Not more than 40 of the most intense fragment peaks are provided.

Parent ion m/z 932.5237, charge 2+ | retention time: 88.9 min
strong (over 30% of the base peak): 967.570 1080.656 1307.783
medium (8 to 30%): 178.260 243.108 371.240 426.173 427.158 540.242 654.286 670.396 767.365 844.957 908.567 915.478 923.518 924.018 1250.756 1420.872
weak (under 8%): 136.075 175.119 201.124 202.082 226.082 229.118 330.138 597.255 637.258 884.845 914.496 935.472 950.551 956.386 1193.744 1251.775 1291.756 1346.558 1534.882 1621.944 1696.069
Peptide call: QNSNLGGIIPTVNGKPVR
Confidence: very high, 99%
Mods: none
Calculated mass: 1863.0326 Da
Mass error: +0.1 ppm
Bond coverage: 11 of 17
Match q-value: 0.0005
Neutral mass: 1863.033 Da
Specificity: one end was not made by the enzyme
Order taken from the database: Q1-N2, P10-V12, N13-K15, P16-V17
Fragment ions:
y1: 175.119
int(TV): 201.124
int(NS): 202.082
b2-NH3: 226.082
b2: 243.108
b3: 330.138
y3: 371.240
b4-H2O: 426.173
b4-NH3: 427.158
b5-NH3: 540.242
b6-NH3: 597.255
b7-NH3: 654.286
y6: 670.396
b8-NH3: 767.365
precursor-H2O++: 923.518
precursor-NH3++: 924.018
y9-NH3: 950.551
y9: 967.570
y10: 1080.656
y11: 1193.744
y12: 1250.756
y13: 1307.783
y14: 1420.872
y15: 1534.882
y16: 1621.944

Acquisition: Sample details: organism: Saccharomyces cerevisiae. Proteins were cut into peptides with trypsin. Method used for fragmentation: HCD.